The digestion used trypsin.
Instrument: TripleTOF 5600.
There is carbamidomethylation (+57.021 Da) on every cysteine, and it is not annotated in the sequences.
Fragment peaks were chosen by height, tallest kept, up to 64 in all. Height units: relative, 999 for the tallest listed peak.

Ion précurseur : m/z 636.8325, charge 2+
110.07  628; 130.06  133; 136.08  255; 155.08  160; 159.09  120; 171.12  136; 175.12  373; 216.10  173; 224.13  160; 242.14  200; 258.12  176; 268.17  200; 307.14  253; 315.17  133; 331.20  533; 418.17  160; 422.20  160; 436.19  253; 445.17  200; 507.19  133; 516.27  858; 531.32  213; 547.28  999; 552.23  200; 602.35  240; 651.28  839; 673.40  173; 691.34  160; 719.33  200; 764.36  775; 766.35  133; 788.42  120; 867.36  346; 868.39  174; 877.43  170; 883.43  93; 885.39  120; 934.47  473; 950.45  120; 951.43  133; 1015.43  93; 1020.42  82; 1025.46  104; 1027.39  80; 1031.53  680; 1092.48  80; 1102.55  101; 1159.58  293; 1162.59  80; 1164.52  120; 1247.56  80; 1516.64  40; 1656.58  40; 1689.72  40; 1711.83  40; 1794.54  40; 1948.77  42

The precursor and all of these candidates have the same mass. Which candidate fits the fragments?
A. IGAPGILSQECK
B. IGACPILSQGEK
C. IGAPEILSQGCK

A, which is IGAPGILSQECK. The number of matched b and y ions is 10 for A, 4 for B and 6 for C.

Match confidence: 99%
Explained peaks: b3-H2O (224.13); internal PGI (268.17); y2 (307.14); y3-H2O (418.17); y3 (436.19); y9^2 (516.27); y5 (651.28); y6 (764.36); y7 (877.43); y8 (934.47); y9 (1031.53); y10 (1102.55); y11 (1159.58)